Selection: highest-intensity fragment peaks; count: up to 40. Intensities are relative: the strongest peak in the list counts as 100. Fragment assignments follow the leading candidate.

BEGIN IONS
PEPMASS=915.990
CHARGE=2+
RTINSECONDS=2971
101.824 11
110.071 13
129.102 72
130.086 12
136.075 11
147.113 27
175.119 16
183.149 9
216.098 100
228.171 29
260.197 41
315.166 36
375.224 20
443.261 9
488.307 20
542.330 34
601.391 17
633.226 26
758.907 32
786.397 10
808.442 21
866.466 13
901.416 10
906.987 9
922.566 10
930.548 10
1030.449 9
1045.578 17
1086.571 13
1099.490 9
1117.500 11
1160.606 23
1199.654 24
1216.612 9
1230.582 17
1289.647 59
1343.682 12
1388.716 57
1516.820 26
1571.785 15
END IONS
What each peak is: [(147.113, "y1 +K"), (260.197, "y2 +L"), (375.224, "y3 +D"), (488.307, "y4 +L"), (601.391, "y5 +L"), (930.548, "y8 +ESL"), (1045.578, "y9 +D"), (1160.606, "y10 +D"), (1289.647, "y11 +E"), (1388.716, "y12 +V"), (1516.820, "y13 +K"), (758.907, "y13 2+"), (808.442, "y14 2+ +V"), (216.098, "b2 +SQ"), (315.166, "b3 +V"), (443.261, "b4 +K"), (542.330, "b5 +V"), (786.397, "b7 +ED"), (1117.500, "b10 +DES"), (1230.582, "b11 +L"), (1571.785, "b14 +LLD"), (129.102, "y1-H2O"), (130.086, "y1-NH3"), (1099.490, "b10-H2O"), (906.987, "parent-H2O 2+"), (228.171, "int. VK")]
Possible identities:
- SQVKVEDDESLLLDLK (very strong)
Modifications: none
Theoretical neutral mass: 1829.9622 Da
Intensity explained: 80%
Bonds covered: 13 of 15
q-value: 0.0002
From protein: Caveolae-associated protein 4 (CAVIN4, Q5BKX8)
Residues: 346-361
Neutral mass: 1829.965 Da
Residues whose order the peaks leave open: S1-Q2, E9-S10

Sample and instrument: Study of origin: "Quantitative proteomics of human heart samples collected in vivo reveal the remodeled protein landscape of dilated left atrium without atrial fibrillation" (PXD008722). The sample was sourced from Homo sapiens. Experimental condition: material: right atrium biopsy; clinical group: mitral valve regurgitation; fraction: 7. Protein digestion was performed with trypsin. Run on Q Exactive, fragmented with HCD.